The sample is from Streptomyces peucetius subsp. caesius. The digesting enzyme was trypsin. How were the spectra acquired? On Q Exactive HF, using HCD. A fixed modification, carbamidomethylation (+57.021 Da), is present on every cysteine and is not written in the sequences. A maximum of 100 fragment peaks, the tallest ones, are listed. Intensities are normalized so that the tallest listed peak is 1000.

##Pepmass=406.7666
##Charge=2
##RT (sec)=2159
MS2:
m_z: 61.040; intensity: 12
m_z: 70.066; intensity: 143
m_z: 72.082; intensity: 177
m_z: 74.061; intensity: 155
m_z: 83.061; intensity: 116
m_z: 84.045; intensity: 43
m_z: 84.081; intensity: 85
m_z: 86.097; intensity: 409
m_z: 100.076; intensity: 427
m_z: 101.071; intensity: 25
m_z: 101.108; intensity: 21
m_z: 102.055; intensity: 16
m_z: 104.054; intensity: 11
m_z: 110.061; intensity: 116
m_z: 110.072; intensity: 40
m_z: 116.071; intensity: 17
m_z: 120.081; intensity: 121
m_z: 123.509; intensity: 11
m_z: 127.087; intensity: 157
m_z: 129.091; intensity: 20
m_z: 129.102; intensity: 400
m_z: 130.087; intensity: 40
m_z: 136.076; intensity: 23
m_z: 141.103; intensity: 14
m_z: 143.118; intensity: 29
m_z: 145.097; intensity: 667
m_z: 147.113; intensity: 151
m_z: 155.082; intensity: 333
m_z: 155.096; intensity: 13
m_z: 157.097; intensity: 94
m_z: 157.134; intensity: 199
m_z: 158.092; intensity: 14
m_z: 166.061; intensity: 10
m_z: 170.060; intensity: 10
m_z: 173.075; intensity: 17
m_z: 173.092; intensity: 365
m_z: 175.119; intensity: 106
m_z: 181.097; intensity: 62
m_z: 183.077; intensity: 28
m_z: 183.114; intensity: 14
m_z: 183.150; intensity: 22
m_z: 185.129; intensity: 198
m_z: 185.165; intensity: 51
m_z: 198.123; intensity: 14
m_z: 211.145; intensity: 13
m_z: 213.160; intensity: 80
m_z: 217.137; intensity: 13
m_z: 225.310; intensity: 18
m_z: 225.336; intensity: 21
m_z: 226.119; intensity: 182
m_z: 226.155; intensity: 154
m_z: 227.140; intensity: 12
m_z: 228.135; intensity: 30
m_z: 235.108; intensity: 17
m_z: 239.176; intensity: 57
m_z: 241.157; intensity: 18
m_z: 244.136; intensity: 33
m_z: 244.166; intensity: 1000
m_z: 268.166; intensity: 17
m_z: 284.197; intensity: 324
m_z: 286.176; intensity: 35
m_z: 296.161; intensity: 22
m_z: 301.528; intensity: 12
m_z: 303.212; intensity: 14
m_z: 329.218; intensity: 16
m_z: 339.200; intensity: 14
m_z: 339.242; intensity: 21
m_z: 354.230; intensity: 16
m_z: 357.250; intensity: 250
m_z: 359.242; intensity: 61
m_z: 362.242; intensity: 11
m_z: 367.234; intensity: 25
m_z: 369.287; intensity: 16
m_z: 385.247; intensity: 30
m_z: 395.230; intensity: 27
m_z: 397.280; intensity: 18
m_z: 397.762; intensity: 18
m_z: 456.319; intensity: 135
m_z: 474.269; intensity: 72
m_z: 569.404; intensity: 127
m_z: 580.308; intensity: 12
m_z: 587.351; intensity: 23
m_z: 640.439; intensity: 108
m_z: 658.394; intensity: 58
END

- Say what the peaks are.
  147.113 -> y1, 244.166 -> y2, 357.250 -> y3, 456.319 -> y4, 569.404 -> y5, 640.439 -> y6, 173.092 -> b2, 129.102 -> y1-H2O, 130.087 -> y1-NH3, 226.155 -> y2-H2O, 227.140 -> y2-NH3, 339.242 -> y3-H2O, 362.242 -> y7-H2O++, 155.082 -> b2-H2O, 226.119 -> b3-H2O, 339.200 -> b4-H2O, 145.097 -> a2, 397.762 -> precursor-H2O++, 157.134 -> internal-AL-CO, 183.150 -> internal-LP-CO, 185.129 -> internal-AL, 185.165 -> internal-LV-CO, 211.145 -> internal-LP, 213.160 -> internal-LV, 268.166 -> internal-TAL-H2O, 284.197 -> internal-ALV, 286.176 -> internal-TAL, 385.247 -> internal-TALV, 397.280 -> internal-ALVL, 70.066 -> P immonium, 72.082 -> V immonium, 74.061 -> T immonium, 84.081 -> K-NH3 immonium, 86.097 -> L/I immonium, 101.108 -> K immonium

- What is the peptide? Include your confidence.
    ATALVLPK | 0.99

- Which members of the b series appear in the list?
  b2.